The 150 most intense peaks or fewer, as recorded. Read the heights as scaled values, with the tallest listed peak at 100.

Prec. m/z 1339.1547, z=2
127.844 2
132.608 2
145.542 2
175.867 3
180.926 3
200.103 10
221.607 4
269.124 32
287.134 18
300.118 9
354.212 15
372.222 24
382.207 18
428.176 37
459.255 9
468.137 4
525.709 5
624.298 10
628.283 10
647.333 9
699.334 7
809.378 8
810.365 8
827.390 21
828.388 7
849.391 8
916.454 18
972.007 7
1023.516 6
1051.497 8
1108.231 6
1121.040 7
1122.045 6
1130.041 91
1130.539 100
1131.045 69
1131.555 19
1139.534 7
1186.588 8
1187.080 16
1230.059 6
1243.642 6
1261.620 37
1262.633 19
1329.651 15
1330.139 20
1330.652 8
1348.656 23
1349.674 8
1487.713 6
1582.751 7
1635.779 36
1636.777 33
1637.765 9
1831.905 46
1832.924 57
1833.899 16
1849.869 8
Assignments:
y3: 372.222
y4: 459.255
y6: 647.333
y8: 849.391
y10: 1051.497
y12: 1261.620
y13: 1348.656
b2: 200.103
b3: 287.134
b7: 699.334
b8: 827.390
b10: 1023.516
y3-H2O: 354.212
y16-H2O: 1635.779
y18-H2O: 1831.905
y18-H2O++: 916.454
y22-H2O++: 1130.041
y23-H2O++: 1186.588
y23-NH3++: 1187.080
b3-H2O: 269.124
b4-H2O: 382.207
b8-H2O: 809.378
b8-NH3: 810.365
parent-H2O++: 1329.651
internal PSD: 300.118
internal PSDQ: 428.176
internal PSDQPV: 624.298
b8 isotope: 828.388
y22-H2O++ isotope: 1130.539
y22-H2O++ 2nd isotope: 1131.045
y22-H2O++ 3rd isotope: 1131.555
y12 isotope: 1262.633
y16-H2O isotope: 1636.777
y18-H2O isotope: 1832.924
Match: AQSLPSDQPVGTFSPLTTSDTSSPQK via the M+1 peak
Conf.: strong
Chemical formula: C114H182N30O44 | Calculated mass: 2675.2926 Da | Source protein: Serine/threonine-protein kinase PAK 6 (PAK6, Q9NQU5) | Protein's organism: Homo sapiens | Measured neutral mass: 2676.295 Da (M+1 peak)

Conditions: The origin of the sample is Homo sapiens. Cleavage enzyme: trypsin. Precursor fragmentation: HCD.